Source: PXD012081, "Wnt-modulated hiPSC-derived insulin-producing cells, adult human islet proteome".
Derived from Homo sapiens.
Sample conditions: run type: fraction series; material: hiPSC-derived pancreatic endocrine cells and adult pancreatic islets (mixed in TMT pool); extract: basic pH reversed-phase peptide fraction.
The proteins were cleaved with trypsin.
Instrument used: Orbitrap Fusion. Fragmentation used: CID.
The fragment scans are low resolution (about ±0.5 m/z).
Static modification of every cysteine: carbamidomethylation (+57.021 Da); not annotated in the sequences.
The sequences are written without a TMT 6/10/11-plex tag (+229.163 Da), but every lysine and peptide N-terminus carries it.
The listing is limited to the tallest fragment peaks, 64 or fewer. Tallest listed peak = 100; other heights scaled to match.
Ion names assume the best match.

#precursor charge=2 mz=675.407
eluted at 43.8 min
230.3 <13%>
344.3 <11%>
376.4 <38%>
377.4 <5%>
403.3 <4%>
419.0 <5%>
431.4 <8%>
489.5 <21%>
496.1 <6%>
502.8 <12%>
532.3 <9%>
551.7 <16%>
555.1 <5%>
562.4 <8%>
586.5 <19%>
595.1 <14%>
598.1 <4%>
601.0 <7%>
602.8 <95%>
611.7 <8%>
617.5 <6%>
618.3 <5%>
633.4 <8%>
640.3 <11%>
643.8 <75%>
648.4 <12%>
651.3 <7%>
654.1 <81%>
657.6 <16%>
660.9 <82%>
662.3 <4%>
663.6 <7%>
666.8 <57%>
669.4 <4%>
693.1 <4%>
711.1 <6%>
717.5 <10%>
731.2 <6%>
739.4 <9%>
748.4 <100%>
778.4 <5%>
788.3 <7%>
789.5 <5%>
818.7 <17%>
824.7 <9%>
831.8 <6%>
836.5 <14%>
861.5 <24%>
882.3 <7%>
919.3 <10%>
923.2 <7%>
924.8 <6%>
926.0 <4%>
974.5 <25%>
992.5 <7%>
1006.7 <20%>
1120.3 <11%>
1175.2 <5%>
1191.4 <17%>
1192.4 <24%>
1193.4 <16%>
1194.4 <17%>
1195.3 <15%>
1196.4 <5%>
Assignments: y1 = 376.4 | y2 = 489.5 | y4 = 717.5 | y5 = 818.7 | y7 = 1006.7 | b1 = 344.3 | b2 = 431.4 | b3 = 532.3 | b4 = 633.4 | b5 = 748.4 | b6 = 861.5 | b7 = 974.5 | a2 = 403.3 | prec-H2O²⁺ = 666.8 | y1 iso1 = 377.4
ID: NSTTDILK
Reliability: very strong
Molecular formula: C53[13C]8H106N12[15N]2O19
Bond coverage: 7 of 7
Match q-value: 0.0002
Protein: Mitochondrial intermediate peptidase (MIPEP, Q99797)
Protein positions: 594-601
Species: Homo sapiens
Precursor neutral mass: 1348.799 Da
Order not fixed by the main ion series: none